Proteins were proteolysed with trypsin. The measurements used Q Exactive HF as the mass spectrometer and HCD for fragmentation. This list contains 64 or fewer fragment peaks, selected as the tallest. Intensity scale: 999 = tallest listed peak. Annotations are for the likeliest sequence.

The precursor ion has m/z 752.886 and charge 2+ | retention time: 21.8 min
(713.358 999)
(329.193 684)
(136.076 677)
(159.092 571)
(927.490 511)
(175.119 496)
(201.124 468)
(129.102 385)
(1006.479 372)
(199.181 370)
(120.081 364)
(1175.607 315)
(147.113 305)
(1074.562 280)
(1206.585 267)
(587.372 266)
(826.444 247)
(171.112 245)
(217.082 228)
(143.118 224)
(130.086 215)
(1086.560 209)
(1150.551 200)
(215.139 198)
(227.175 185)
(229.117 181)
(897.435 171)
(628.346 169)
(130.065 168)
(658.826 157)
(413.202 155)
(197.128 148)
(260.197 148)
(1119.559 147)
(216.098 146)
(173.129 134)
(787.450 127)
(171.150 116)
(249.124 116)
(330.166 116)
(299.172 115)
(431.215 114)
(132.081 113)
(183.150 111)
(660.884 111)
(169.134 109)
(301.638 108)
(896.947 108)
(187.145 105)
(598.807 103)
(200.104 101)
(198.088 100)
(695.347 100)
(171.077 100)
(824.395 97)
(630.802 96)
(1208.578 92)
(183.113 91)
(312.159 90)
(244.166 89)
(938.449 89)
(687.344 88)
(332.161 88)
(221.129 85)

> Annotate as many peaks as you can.
175.119: y1 +R, 329.193: y3 +GP, 713.358: y7, 826.444: y8 +L, 927.490: y9 +T, 1074.562: y10 +F, 1175.607: y11 +T, 217.082: b2 +TD, 330.166: b3 +I, 431.215: b4 +T, 695.347: y7-H2O, 312.159: b3-H2O, 413.202: b4-H2O, 120.081: immonium F

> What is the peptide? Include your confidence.
TDITFTLPTADGPR - 0.99

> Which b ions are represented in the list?
b2, b3 and b4.

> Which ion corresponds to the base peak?
Ion: y7. m/z: 713.358. Corresponds to the last 7 residues (PTADGPR), charge 1+.

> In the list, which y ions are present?
y1, y3, y7, y8, y9, y10 and y11.

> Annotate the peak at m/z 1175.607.
m/z 1175.607 is y11: the last 11 residues (TFTLPTADGPR), charge 1+.